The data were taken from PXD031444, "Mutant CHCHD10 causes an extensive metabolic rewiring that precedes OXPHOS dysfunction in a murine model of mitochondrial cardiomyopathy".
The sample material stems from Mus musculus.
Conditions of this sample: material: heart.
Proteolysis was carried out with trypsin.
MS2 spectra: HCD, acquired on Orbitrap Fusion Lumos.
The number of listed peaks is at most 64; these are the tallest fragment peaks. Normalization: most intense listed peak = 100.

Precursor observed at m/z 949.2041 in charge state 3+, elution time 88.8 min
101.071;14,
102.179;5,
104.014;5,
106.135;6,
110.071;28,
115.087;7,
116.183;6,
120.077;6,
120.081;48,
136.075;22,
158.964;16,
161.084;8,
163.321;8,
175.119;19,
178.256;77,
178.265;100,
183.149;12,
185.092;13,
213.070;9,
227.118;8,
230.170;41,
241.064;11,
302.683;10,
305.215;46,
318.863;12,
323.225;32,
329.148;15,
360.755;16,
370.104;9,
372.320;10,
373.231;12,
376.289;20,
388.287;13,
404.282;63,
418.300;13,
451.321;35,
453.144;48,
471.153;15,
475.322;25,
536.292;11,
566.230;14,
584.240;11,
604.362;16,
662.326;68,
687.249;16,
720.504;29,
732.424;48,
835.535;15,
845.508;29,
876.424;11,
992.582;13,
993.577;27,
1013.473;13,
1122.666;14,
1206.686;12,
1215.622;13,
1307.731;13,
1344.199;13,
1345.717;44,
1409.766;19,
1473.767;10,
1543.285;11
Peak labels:
101.071  Q immonium
120.081  F immonium
305.215  cleaved tag
329.148  int AEQ
360.755  y3^2+
376.289  a1
404.282  b1
451.321  y1
475.322  b2
536.292  int QLFF
604.362  b3
720.504  y3
732.424  b4
835.535  y4
845.508  b5
992.582  b6
1206.686  y8
1307.731  y9
Best match: (tmtpro)-VAEQLFFGQITTGAQDDLRK(tmtpro)
Estimated probability: 90%
Alternative assignments: none close
Precursor mass error: +9.6 ppm
Intensity explained: 35%
Bond coverage: 11 of 19
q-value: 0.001
From protein: Mitochondrial inner membrane m-AAA protease component AFG3L1 (Afg3l1, Q920A7)